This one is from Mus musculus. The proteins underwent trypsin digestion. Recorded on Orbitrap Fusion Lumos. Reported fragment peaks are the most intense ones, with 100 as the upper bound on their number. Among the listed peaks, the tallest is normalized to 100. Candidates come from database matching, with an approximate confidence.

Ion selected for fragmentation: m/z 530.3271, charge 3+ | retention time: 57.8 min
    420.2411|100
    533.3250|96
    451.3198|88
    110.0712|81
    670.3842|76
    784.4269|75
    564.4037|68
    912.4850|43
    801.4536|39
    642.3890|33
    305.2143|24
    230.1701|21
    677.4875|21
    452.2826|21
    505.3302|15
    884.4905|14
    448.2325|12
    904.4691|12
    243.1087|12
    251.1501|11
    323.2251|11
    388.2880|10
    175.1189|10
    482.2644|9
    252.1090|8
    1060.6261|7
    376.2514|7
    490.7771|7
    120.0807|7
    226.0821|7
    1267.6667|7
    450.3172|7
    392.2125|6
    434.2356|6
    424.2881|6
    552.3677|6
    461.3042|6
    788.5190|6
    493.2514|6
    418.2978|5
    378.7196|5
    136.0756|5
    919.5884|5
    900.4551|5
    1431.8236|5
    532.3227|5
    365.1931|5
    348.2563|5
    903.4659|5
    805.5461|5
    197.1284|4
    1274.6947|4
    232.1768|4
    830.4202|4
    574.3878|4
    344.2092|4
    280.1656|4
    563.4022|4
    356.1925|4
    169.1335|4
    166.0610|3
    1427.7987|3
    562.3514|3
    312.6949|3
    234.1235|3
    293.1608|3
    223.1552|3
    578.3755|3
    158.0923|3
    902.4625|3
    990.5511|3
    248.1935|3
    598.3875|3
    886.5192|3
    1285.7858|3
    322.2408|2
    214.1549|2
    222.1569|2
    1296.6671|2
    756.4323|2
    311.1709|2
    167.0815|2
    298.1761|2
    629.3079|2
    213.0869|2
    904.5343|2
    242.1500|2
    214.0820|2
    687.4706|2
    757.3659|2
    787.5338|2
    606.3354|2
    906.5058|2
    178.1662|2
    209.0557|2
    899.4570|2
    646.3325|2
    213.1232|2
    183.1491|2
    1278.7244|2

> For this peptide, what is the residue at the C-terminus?
Lysine (K).

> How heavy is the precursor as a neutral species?
The value is 1587.959 Da, the product of (m/z − 1.00728) and 3.

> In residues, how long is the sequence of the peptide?
8 residues.

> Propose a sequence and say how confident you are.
{"(tmtpro)-DLHNQIIK(tmtpro)": "99%"}

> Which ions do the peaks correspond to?
420.24 b1, 533.33 b2, 451.32 y1, 110.07 imm H, 670.38 b3, 784.43 b4, 564.40 y2, 912.49 b5, 642.39 a3, 305.21 intact tag, 677.49 y3, 505.33 a2, 884.49 a5, 448.23 b5-NH3²⁺, 243.11 internal NQ, 251.15 internal LH, 252.11 internal HN, 788.52 y4-NH3, 493.25 internal LHNQ, 919.59 y5, 365.19 internal LHN, 805.55 y4, 356.19 internal NQI, 223.16 internal LH-CO, 214.15 internal QI-CO, 756.43 a4, 242.15 internal QI, 787.53 y4-H2O

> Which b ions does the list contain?
b1, b2, b3, b4 and b5.

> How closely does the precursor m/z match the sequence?
That is an error of +0.1 ppm, since the calculated m/z is 530.3271.

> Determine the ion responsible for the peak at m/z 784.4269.
m/z 784.4269 is due to b4, that is, the first 4 residues (DLHN), charge 1+.